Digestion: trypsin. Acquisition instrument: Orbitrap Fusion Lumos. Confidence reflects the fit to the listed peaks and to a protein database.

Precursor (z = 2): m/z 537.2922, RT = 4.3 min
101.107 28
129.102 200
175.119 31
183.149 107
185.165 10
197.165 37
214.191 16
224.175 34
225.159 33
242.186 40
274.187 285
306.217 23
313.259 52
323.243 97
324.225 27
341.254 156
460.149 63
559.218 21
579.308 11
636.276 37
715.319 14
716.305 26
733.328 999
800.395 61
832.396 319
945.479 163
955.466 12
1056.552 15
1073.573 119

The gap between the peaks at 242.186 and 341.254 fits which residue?
Spacing 99.068 -> valine (V), residue mass 99.068.

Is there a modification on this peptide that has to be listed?
Yes; carbamidomethylation on C6.

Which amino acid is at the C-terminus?
R, arginine.

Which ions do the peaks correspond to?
{"y1+": 175.12, "y2+": 274.19, "y5+": 636.28, "y6+": 733.33, "y7+": 832.40, "y8+": 945.48, "b2+": 242.19, "b3+": 341.25, "b7+": 800.40, "y6-H2O+": 715.32, "y6-NH3+": 716.31, "b2-H2O+": 224.18, "b2-NH3+": 225.16, "b3-H2O+": 323.24, "b3-NH3+": 324.23, "a1+": 101.11, "a2+": 214.19, "a3+": 313.26, "prec+": 1073.57, "int PSC(cam)D": 460.15, "int PSC(cam)DV": 559.22}

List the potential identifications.
KLVPSC(cam)DVR
ID confidence: 99%

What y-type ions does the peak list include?
y1, y2, y5, y6, y7 and y8.

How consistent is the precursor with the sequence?
The expected m/z is 537.2922, making the error -0.1 ppm.